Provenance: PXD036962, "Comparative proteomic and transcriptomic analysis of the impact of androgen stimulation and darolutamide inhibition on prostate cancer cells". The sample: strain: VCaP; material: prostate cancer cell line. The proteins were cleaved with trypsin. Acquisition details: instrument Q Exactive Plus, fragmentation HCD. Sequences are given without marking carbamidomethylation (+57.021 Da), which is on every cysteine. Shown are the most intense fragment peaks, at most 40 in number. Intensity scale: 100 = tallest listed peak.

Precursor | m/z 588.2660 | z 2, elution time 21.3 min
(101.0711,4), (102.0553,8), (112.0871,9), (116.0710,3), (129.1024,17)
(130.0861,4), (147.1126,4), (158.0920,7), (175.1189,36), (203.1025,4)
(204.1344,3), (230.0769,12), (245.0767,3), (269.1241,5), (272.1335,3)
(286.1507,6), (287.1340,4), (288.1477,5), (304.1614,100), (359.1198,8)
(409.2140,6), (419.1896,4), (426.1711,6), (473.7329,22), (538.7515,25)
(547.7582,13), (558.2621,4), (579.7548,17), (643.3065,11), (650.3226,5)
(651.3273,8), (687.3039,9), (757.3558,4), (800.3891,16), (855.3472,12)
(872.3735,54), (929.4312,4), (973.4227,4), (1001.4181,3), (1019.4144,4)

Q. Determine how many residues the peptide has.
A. Residue count: 9.

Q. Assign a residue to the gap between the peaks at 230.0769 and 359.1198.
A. With a residue mass of 129.0426, glutamate (E) matches the gap of 129.0429.

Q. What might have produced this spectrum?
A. NDELERDER (confidence 99%)

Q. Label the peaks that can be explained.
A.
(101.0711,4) unassigned, (102.0553,8) E immonium, (112.0871,9) R-NH3 immonium, (116.0710,3) unassigned, (129.1024,17) unassigned
(130.0861,4) unassigned, (147.1126,4) unassigned, (158.0920,7) y(1)-NH3+, (175.1189,36) y(1)+, (203.1025,4) unassigned
(204.1344,3) unassigned, (230.0769,12) b(2)+, (245.0767,3) DE internal, (269.1241,5) unassigned, (272.1335,3) RD internal
(286.1507,6) y(2)-H2O+, (287.1340,4) y(2)-NH3+, (288.1477,5) y(4)++, (304.1614,100) y(2)+, (359.1198,8) b(3)+
(409.2140,6) y(6)++, (419.1896,4) y(3)+, (426.1711,6) unassigned, (473.7329,22) y(7)++, (538.7515,25) unassigned
(547.7582,13) unassigned, (558.2621,4) y(4)-NH3+, (579.7548,17) precursor-NH3++, (643.3065,11) unassigned, (650.3226,5) unassigned
(651.3273,8) unassigned, (687.3039,9) y(5)-NH3+, (757.3558,4) unassigned, (800.3891,16) y(6)-NH3+, (855.3472,12) b(7)-NH3+
(872.3735,54) b(7)+, (929.4312,4) y(7)-NH3+, (973.4227,4) a(8)+, (1001.4181,3) b(8)+, (1019.4144,4) unassigned